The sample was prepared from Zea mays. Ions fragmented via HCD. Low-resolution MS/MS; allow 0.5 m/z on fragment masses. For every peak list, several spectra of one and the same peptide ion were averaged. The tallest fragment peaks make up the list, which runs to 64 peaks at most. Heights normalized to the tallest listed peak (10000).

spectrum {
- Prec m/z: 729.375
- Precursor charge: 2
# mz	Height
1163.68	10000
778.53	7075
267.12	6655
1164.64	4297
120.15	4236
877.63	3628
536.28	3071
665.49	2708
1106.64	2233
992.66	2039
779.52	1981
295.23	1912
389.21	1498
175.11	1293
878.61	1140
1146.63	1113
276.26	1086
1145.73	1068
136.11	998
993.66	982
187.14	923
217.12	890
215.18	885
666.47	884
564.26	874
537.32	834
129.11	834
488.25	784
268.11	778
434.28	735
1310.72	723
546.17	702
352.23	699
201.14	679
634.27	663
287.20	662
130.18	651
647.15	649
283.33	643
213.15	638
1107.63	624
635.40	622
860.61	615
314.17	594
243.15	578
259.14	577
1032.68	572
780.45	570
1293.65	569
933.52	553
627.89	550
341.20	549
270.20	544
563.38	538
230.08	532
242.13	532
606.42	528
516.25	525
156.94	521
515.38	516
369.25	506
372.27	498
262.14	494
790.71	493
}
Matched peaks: 175.11 (y_1 +R); 276.26 (y_2 +T); 389.21 (y_3 +L); 536.28 (y_4 +F); 665.49 (y_5 +E); 778.53 (y_6 +L); 877.63 (y_7 +V); 992.66 (y_8 +D); 1106.64 (y_9 +N); 1163.68 (y_10 +G); 1310.72 (y_11 +F); 295.23 (b_2 +FF); 352.23 (b_3 +G); 259.14 (y_2-NH3); 372.27 (y_3-NH3); 860.61 (y_7-NH3); 1145.73 (y_10-H2O); 1146.63 (y_10-NH3); 1293.65 (y_11-NH3); 563.38 (b_5-H2O); 564.26 (b_5-NH3); 267.12 (a_2); 537.32 (y_4 isotope); 666.47 (y_5 isotope); 779.52 (y_6 isotope); 878.61 (y_7 isotope); 993.66 (y_8 isotope); 1107.63 (y_9 isotope); 1164.64 (y_10 isotope)
Ranked matches:
1. FFGNDVLEFLTR [confident]
PTMs: none
Elemental formula: C69H100N16O19
Calculated mass: 1456.7351 Da
Intensity explained: 70%
Order not shown by the fragments: none